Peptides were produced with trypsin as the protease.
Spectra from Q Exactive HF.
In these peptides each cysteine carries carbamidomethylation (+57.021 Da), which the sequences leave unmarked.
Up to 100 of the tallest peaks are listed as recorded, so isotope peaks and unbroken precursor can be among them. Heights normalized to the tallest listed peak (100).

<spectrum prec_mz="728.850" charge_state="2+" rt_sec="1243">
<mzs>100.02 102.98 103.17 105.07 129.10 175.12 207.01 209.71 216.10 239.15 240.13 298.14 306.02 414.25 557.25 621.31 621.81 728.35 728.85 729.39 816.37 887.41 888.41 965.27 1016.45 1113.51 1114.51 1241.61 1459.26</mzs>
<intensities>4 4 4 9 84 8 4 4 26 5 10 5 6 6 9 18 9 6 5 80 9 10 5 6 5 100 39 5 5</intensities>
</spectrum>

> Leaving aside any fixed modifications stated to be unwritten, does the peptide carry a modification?
None to report.

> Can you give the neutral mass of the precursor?
Mass (neutral) 1455.685 Da, computed as (m/z − 1.00728) × 2.

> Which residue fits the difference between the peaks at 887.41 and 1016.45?
The gap comes to 129.04. The residue that fits is glutamate (E), residue mass 129.04.

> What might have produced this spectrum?
SQKPEAGGCGAPAAR
Estimated probability: 99%

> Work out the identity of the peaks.
1113.51 -> y12; 1114.51 -> y12 13C; 216.10 -> b2; 621.31 -> y13 2+; 240.13 -> internal APA; 887.41 -> y10; 816.37 -> y9; 621.81 -> y13 2+ 13C; 557.25 -> y12 2+; 175.12 -> y1; 414.25 -> y4; 888.41 -> y10 13C; 1241.61 -> y13; 1016.45 -> y11; 298.14 -> internal PEA